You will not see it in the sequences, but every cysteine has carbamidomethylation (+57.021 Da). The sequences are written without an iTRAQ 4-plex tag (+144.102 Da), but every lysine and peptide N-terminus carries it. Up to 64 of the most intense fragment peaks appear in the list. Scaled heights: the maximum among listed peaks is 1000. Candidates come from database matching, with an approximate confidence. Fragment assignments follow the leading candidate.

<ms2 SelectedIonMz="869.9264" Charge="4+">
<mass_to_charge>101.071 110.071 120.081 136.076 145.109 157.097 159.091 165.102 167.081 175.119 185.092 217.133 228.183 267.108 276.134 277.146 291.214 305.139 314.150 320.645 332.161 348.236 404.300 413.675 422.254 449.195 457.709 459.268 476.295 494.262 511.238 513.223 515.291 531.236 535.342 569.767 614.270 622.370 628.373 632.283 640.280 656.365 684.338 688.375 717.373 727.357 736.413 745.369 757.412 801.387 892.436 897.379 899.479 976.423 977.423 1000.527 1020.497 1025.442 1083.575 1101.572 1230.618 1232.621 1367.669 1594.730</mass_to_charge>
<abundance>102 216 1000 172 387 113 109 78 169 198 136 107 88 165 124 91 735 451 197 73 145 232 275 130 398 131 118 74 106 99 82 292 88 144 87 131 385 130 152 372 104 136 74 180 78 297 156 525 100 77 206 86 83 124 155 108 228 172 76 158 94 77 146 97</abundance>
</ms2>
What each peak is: imm Q (101.071), imm H (110.071), imm F (120.081), imm Y (136.076), tag ion (145.109), int. PS-CO (157.097), int. PS-H2O (167.081), int. PS (185.092), int. HE (267.108), int. FQ (276.134), a1 (277.146), y1 (291.214), b1 (305.139), int. PSF-H2O (314.150), int. PSF (332.161), y2 (422.254), y11+++ (494.262), b3-H2O (513.223), b3 (531.236), y3 (535.342), b4-H2O (614.270), y4 (622.370), b4 (632.283), y10++ (684.338), a5 (717.373), b5-H2O (727.357), y5 (736.413), b5 (745.369), b6 (892.436), y6 (899.479), y7 (1000.527), b7 (1020.497), y8-H2O (1083.575), y8 (1101.572), y9 (1230.618), y10 (1367.669)
Ranking:
- CPETLFQPSFIGMESAGIHETTYNSIMK (confidence 0.99)
Elemental formula: C148[13C]6H238N36[15N]2O47S3
Theoretical neutral mass: 3475.6706 Da
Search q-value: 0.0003
Measured neutral mass: 3475.676 Da

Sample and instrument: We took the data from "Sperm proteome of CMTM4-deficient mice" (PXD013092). Material from Mus musculus was analysed. Recorded for this sample: material: sperm; itraq mix: Cmtm4 knockout and wild type. The digesting enzyme was trypsin. The peptides were measured on Q Exactive.